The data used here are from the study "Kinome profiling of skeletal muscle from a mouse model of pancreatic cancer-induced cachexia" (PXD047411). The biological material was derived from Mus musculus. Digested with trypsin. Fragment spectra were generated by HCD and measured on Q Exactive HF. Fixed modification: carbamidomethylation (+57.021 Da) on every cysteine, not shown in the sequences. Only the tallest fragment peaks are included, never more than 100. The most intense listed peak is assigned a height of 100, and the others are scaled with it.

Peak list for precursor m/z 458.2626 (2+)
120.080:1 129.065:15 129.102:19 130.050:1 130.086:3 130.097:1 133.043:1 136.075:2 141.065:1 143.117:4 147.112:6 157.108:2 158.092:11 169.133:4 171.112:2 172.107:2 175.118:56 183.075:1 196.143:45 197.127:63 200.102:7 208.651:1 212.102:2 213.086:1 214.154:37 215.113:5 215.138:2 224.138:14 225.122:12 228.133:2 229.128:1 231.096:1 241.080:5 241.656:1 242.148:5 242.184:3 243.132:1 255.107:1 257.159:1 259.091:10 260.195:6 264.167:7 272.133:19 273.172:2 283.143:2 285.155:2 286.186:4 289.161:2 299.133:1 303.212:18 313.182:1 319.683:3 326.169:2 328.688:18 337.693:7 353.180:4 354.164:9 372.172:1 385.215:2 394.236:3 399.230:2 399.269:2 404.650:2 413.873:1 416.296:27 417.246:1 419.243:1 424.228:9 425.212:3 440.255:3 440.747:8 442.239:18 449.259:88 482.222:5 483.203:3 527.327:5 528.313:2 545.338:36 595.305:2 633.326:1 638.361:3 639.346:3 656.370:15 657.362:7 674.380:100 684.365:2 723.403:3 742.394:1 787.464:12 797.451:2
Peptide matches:
1) QIEELKR (uncertain)
2) QLEELKR (uncertain)
Measured neutral mass: 914.511 Da
Peak identities (top candidate): 175.12 = y1 | 303.21 = y2 | 416.30 = y3 | 545.34 = y4 | 273.17 = y4^2+ | 674.38 = y5 | 337.69 = y5^2+ | 787.46 = y6 | 394.24 = y6^2+ | 242.15 = b2 | 157.11 = y1-18 | 158.09 = y1-17 | 286.19 = y2-17 | 399.27 = y3-17 | 527.33 = y4-18 | 528.31 = y4-17 | 264.17 = y4-18^2+ | 656.37 = y5-18 | 328.69 = y5-18^2+ | 224.14 = b2-18 | 225.12 = b2-17 | 353.18 = b3-18 | 354.16 = b3-17 | 482.22 = b4-18 | 483.20 = b4-17 | 595.31 = b5-18 | 723.40 = b6-18 | 214.15 = a2 | 449.26 = precursor-18^2+ | 215.14 = internal IE-28 | 231.10 = internal EE-28 | 241.08 = internal EE-18 | 242.18 = internal LK | 243.13 = internal IE | 259.09 = internal EE | 372.17 = internal IEE